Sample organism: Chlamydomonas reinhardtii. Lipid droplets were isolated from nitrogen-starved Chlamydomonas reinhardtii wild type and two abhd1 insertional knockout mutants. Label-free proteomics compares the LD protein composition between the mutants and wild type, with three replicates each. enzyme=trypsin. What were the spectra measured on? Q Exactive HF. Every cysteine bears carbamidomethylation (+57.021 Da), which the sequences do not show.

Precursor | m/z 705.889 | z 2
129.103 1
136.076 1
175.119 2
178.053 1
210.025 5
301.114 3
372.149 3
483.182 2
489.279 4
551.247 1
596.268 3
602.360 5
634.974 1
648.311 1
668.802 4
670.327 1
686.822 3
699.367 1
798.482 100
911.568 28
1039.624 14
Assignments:
* 175.119 = y1
* 489.279 = y5
* 602.360 = y6
* 798.482 = y8
* 911.568 = y9
* 1039.624 = y10
* 301.114 = b3
* 372.149 = b4
* 483.182 = b5-17
* 596.268 = b6-17
Best hit: ADNAQLPVIGSAVR
Chance of being right: 99%
Not ruled out: none
Mods: none
Share of listed intensity explained: 88%
Cleavages seen: 7 of 13
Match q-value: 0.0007
Species: Chlamydomonas reinhardtii
Measured neutral mass: 1409.763 Da